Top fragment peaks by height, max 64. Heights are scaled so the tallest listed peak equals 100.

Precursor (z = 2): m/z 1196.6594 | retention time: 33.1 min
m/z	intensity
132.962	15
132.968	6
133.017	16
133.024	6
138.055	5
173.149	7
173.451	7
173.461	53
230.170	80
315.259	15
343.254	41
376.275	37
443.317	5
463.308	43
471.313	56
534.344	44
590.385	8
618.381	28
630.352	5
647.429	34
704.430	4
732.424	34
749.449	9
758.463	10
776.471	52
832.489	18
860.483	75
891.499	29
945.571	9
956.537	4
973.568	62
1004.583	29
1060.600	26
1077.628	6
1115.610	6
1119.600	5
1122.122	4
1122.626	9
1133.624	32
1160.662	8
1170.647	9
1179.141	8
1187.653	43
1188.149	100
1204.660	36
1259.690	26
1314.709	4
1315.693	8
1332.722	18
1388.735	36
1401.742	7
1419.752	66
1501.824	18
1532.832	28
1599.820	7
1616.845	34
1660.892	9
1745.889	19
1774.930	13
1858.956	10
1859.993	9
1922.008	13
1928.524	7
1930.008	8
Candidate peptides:
- [TMT6plex]-LQFNQLSQAELDELASK[TMT6plex] (very high, 99%)
Chemical formula: C100[13C]8H176N24[15N]2O34 | Error: -0.4 ppm | Share of listed intensity explained: 87% | Taxon: Homo sapiens | Observed mass: 2391.304 Da | Order taken from the database: none
Marked peaks: 376.275 y1, 463.308 y2, 534.344 y3, 647.429 y4, 776.471 y5, 891.499 y6, 1004.583 y7, 1133.624 y8, 1204.660 y9, 1332.722 y10, 1419.752 y11, 1532.832 y12, 1660.892 y13, 1774.930 y14, 1922.008 y15, 343.254 b1, 471.313 b2, 618.381 b3, 732.424 b4, 860.483 b5, 973.568 b6, 1060.600 b7, 1259.690 b9, 1388.735 b10, 1501.824 b11, 1616.845 b12, 1745.889 b13, 1930.008 b15, 758.463 y5-H2O, 1115.610 y8-H2O, 1314.709 y10-H2O, 1315.693 y10-NH3, 1401.742 y11-H2O, 956.537 b6-NH3, 1170.647 b8-H2O, 1599.820 b12-NH3, 315.259 a1, 443.317 a2, 590.385 a3, 704.430 a4, 832.489 a5, 945.571 a6, 1187.653 parent-H2O++, 1188.149 parent-NH3++, 230.170 tag ion

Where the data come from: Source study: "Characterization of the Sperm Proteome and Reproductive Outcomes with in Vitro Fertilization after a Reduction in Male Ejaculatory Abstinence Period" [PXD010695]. The sample was sourced from Homo sapiens. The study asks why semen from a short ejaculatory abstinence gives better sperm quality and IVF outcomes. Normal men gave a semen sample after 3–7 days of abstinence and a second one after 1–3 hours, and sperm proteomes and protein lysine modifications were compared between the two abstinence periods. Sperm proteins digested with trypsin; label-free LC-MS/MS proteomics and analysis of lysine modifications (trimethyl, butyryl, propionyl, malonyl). The sample: material: sperm from semen; clinical group: normal. Digestion was done with trypsin. The peptide ions were fragmented by HCD; the mass spectrometer was Orbitrap Fusion.